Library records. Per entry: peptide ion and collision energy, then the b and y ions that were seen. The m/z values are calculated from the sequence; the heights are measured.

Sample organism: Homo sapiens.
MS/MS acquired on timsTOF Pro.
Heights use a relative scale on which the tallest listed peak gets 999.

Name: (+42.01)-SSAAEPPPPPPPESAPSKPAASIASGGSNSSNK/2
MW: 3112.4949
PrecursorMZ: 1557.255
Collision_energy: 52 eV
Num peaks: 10
288.12 930 b3
359.16 999 b4
585.25 708 b6
682.30 486 b7
779.36 166 b8
837.37 527 y9
908.41 361 y10
1021.49 513 y11
1108.52 305 y12
1562.78 180 y17

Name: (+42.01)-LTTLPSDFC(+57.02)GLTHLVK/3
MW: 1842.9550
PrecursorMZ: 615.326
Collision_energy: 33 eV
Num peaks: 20
246.18 287 y2
257.15 441 b2
358.20 478 b3
359.27 433 y3
464.26 367 y8++
471.28 375 b4
496.32 455 y4
537.79 691 y9++
595.31 632 y10++
597.37 478 y5
638.82 492 y11++
687.35 999 y12++
710.46 543 y6
743.89 492 y13++
767.48 507 y7
927.51 360 y8
1074.58 441 y9
1189.60 220 y10
1276.64 264 y11
1373.69 338 y12

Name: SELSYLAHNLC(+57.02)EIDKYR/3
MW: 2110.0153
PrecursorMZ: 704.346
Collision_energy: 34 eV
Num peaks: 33
217.08 612 b2
330.17 224 b3
338.18 179 y2
412.22 234 y6++
417.20 221 b4
451.22 156 b8++
466.28 745 y3
492.23 143 y7++
564.79 219 b10++
580.26 30 b5
581.30 337 y4
605.80 136 y9++
674.33 498 y10++
693.35 65 b6
694.39 221 y5
709.32 121 b12++
709.85 435 y11++
766.39 496 y12++
823.43 330 y6
847.92 294 y13++
887.43 151 b15++
891.44 969 y14++
901.44 25 b8
947.98 999 y15++
968.96 146 b16++
983.46 143 y7
1012.50 154 y16++
1015.48 28 b9
1096.55 126 y8
1210.59 50 y9
1288.60 83 b11
1347.65 25 y10
1418.68 88 y11

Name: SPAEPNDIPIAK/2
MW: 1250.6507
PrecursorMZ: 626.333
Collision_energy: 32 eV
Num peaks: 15
218.15 201 y2
256.13 507 b3
385.17 341 b4
428.29 999 y4
482.22 120 b5
541.37 613 y5
596.27 55 b6
656.40 151 y6
711.29 125 b7
770.44 176 y7
824.38 276 b8
867.49 331 y8
996.54 432 y9
1067.57 65 y10
1164.63 60 y11

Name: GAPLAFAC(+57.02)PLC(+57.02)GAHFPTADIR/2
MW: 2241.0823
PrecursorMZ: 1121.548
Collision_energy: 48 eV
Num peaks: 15
288.20 999 y2
403.23 266 y3
410.24 486 b5
474.27 431 y4
557.31 614 b6
628.35 422 b7
672.37 504 y6
788.38 513 b8
819.44 211 y7
998.51 440 b10
1084.55 504 y10
1158.54 513 b11
1286.60 412 b13
1423.66 238 b14
1454.72 92 y13

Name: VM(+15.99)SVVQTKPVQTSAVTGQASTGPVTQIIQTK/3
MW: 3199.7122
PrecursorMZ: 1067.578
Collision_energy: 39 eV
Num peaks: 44
376.22 632 y3
433.21 278 b4
489.30 493 y4
514.31 948 y9++
532.28 190 b5
593.35 645 y11++
602.39 619 y5
636.86 898 y12++
660.34 303 b6
701.37 557 b13++
730.45 405 y6
736.41 860 y14++
736.89 303 b14++
761.39 405 b7
786.43 759 b15++
815.44 619 y16++
831.49 594 y7
836.95 771 b16++
865.46 835 b17++
889.48 999 b8
900.50 632 y18++
929.49 670 b18++
930.56 278 y8
965.01 594 b19++
1008.53 139 b20++
1027.61 961 y9
1058.57 253 y21++
1059.05 594 b21++
1084.64 354 y10
1085.60 316 b10
1087.56 835 b22++
1156.63 569 y23++
1185.62 645 b24++
1185.68 430 y11
1213.66 544 b11
1236.14 430 b25++
1271.20 430 y25++
1272.72 771 y12
1300.17 468 b26++
1314.71 126 b12
1335.23 139 y26++
1356.72 278 b27++
1471.81 683 y14
1477.81 405 y29++

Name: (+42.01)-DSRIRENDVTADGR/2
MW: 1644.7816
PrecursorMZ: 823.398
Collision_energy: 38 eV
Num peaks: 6
618.32 968 y6
733.35 999 y7
913.45 999 b7
1127.54 765 b9
1132.53 983 y10
1299.63 749 b11

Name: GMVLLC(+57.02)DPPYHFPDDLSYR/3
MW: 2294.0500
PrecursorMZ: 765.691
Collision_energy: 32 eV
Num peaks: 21
288.14 574 b3
401.22 341 b4
433.21 237 y7++
514.31 435 b5
538.30 287 y4
575.27 415 y9++
642.30 257 b11++
653.33 223 y5
656.80 321 y10++
674.34 173 b6
705.33 223 y11++
753.85 999 y12++
789.36 183 b7
811.37 509 y13++
865.41 287 y7
891.38 648 y14++
947.93 470 y15++
1004.47 292 y16++
1012.47 139 y8
1054.00 267 y17++
1149.53 203 y9

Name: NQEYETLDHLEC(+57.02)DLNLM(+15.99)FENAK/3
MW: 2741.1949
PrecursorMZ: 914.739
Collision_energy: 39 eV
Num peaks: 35
243.11 841 b2
332.19 346 y3
372.15 821 b3
461.24 564 y4
535.21 544 b4
548.28 574 y9++
565.74 791 b9++
608.30 583 y5
622.28 613 b10++
664.26 109 b5
685.81 682 y11++
686.80 465 b11++
755.34 999 y6
765.30 583 b6
766.82 623 b12++
824.33 485 b13++
868.42 524 y7
875.40 376 y14++
878.39 524 b7
932.91 346 y15++
937.90 702 b15++
982.47 366 y8
989.46 485 y16++
993.42 277 b8
994.44 198 b16++
1039.98 99 y17++
1095.55 475 y9
1104.50 406 y18++
1130.47 297 b9
1186.03 366 y19++
1243.56 574 b10
1250.55 761 y20++
1298.55 346 b21++
1314.58 485 y21++
1612.73 277 y13

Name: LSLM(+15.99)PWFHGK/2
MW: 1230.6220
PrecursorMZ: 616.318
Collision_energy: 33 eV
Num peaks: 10
314.21 814 b3
341.19 801 y3
461.24 654 b4
488.26 493 y4
558.30 579 b5
674.34 654 y5
771.39 999 y6
918.43 321 y7
1031.51 148 y8
1118.55 123 y9

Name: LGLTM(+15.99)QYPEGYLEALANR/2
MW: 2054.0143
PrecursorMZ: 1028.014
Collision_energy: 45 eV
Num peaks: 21
284.20 310 b3
289.16 414 y2
360.20 554 y3
385.24 435 b4
473.28 378 y4
532.28 487 b5
544.32 404 y5
660.34 285 b6
673.36 228 y6
786.45 487 y7
823.40 999 b7
920.45 461 b8
949.51 368 y8
1006.53 383 y9
1049.50 264 b9
1135.57 254 y10
1232.63 430 y11
1382.67 212 b12
1395.69 124 y12
1511.71 119 b13
1670.78 124 y14

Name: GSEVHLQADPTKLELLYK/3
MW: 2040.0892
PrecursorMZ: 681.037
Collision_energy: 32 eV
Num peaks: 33
274.10 271 b3
310.18 564 y2
373.17 428 b4
376.19 549 b7++
411.71 528 b8++
423.26 585 y3
453.79 742 y7++
504.31 492 y8++
510.23 628 b5
517.75 235 b10++
536.34 471 y4
552.84 999 y9++
610.35 671 y10++
623.31 528 b6
645.87 428 y11++
665.39 407 y5
688.86 400 b13++
751.37 478 b7
753.38 400 b14++
766.44 535 y13++
778.47 728 y6
809.93 371 b15++
822.41 364 b8
834.97 549 y14++
866.47 457 b16++
884.50 371 y15++
906.57 364 y7
937.44 549 b9
948.00 307 b17++
949.03 371 y16++
1007.61 414 y8
1104.67 357 y9
1290.73 171 y11

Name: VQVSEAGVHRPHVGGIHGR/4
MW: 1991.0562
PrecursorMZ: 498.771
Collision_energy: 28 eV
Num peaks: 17
232.14 425 y2
369.20 164 y3
465.26 537 y9++
539.30 171 y5
543.31 798 y10++
596.33 82 y6
611.84 649 y11++
614.31 186 b6
661.37 559 y12++
689.88 679 y13++
695.39 194 y7
725.40 999 y14++
789.92 731 y15++
812.44 559 b16++
833.44 440 y16++
882.97 515 y17++
929.51 216 y9

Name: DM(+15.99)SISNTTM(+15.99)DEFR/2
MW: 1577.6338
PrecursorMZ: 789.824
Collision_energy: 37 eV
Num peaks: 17
263.07 625 b2
322.19 218 y2
350.10 999 b3
451.23 502 y3
463.19 396 b4
550.22 424 b5
566.26 391 y4
664.26 156 b6
713.29 173 y5
765.31 374 b7
814.34 396 y6
866.36 73 b8
915.39 514 y7
1029.43 296 y8
1116.46 212 y9
1229.55 61 y10
1316.58 56 y11